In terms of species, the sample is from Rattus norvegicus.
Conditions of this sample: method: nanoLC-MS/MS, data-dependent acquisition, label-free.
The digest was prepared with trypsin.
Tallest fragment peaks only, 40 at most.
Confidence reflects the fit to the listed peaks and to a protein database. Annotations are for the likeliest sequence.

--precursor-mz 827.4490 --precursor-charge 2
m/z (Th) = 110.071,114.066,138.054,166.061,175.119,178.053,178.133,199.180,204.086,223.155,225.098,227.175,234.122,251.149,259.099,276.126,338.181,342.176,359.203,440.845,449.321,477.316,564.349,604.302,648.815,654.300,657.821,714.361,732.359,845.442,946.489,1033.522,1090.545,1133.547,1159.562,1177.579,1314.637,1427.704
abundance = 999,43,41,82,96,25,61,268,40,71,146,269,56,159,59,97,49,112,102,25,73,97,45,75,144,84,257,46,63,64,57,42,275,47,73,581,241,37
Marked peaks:
110.071: immonium H
1177.579: y12
1090.545: y11
227.175: b2
199.180: a2
657.821: y13(2+)
1314.637: y13
251.149: int(IH)
225.098: int(HS)
648.815: y13-18(2+)
342.176: y3-17
359.203: y3
477.316: b4
175.119: y1
604.302: y6
1159.562: y12-18
449.321: a4
223.155: int(IH-28)
845.442: y8
732.359: y7
946.489: y9
338.181: int(IHS)
714.361: y14(2+)
564.349: b5
1033.522: y10
1427.704: y14
Proposed sequence: LLIHSGSTLQSGTPSR
Estimated probability: 99%
Competing matches: -
Mods: none; Formula: C70H120N22O24; Error: -0.7 ppm; Share of listed intensity explained: 87%; Bonds covered: 11 of 15; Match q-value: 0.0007; Source protein: Ig-like domain-containing protein (ENSRNOG00000065855, A0A0G2JW41); Species: Rattus norvegicus; Order taken from the database: S11-T13, P14-S15